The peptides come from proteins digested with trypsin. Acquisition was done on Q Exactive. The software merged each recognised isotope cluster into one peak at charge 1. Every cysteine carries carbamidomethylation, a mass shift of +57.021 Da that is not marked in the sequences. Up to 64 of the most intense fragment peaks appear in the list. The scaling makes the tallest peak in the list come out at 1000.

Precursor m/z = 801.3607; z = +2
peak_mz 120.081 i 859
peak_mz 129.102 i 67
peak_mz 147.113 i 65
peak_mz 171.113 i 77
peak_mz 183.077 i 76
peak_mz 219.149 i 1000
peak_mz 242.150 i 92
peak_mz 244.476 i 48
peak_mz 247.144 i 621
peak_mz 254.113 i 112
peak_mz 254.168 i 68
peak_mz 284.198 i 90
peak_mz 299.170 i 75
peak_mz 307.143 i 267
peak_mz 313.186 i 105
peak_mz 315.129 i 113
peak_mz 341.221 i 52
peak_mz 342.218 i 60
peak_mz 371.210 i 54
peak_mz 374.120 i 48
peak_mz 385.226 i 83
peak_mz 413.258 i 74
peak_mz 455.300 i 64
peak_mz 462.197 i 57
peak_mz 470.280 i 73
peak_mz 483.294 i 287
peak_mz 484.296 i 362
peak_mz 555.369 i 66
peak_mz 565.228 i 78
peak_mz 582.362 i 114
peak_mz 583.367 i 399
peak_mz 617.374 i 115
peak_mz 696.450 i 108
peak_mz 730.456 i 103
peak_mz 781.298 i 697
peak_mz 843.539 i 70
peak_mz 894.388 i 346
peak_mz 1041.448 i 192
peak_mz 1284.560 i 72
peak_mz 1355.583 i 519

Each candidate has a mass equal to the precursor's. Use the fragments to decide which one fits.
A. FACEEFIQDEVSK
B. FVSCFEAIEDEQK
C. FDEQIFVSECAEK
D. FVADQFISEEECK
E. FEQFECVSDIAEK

FVADQFISEEECK, labeled D. Matched b and y ions: 1 for A, 3 for B, 1 for C, 9 for D and 1 for E.

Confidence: 0.99
Interpreted peaks:
120.08  immonium F
129.10  y1-H2O
147.11  y1
171.11  internal VA
219.15  a2
247.14  b2
307.14  y2
315.13  internal ADQ
462.20  internal ADQF
565.23  y4
781.30  y6
894.39  y7
1041.45  y8
1284.56  y10
1355.58  y11